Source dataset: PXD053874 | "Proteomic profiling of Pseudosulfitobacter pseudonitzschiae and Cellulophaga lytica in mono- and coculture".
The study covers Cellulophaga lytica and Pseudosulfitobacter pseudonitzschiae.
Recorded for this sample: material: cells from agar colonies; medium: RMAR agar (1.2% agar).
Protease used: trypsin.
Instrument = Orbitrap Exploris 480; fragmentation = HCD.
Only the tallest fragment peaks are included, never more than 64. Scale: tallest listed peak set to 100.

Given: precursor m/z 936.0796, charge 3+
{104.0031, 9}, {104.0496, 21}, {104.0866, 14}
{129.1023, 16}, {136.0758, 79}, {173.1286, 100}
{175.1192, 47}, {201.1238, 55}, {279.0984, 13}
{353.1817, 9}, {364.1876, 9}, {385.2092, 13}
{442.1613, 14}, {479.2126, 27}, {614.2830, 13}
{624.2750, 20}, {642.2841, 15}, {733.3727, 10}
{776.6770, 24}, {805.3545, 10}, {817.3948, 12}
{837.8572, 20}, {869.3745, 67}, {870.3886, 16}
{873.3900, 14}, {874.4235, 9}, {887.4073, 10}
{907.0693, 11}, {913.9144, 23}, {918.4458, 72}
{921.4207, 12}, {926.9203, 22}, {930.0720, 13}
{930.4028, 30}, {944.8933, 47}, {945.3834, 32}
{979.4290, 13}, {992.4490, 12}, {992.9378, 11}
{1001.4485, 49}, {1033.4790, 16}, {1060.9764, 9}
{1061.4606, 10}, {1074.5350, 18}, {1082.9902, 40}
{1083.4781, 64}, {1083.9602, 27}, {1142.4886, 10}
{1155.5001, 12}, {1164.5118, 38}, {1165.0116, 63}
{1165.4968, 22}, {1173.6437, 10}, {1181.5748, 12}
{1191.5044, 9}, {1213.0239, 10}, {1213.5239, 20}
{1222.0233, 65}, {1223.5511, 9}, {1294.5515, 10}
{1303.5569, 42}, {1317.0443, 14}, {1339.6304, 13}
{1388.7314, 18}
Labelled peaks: 175.1192 (y1) | 817.3948 (y7) | 918.4458 (y8) | 837.8572 (y15 2+) | 887.4073 (y16 2+) | 1001.4485 (y18 2+) | 1082.9902 (y19 2+) | 1164.5118 (y20 2+) | 1222.0233 (y21 2+) | 1303.5569 (y22 2+) | 869.3745 (y22 3+) | 907.0693 (y23 3+) | 201.1238 (b2) | 364.1876 (b3) | 479.2126 (b4) | 642.2841 (b5) | 926.9203 (y17-H2O 2+) | 992.4490 (y18-H2O 2+) | 992.9378 (y18-NH3 2+) | 1155.5001 (y20-H2O 2+) | 1213.0239 (y21-H2O 2+) | 1213.5239 (y21-NH3 2+) | 1294.5515 (y22-H2O 2+) | 624.2750 (b5-H2O) | 173.1286 (a2) | 614.2830 (a5) | 930.0720 (p-H2O 3+) | 930.4028 (p-NH3 3+) | 279.0984 (internal YD) | 442.1613 (internal YDY) | 136.0758 (Y immonium) | 1165.0116 (y20 2+ 13C)
Candidate: SLYDYYMPVYAGVNVDTGAAQWER with a calcium ion in place of two protons (+37.947 Da) (unlocalised) [40%]
Observed mass: 2805.217 Da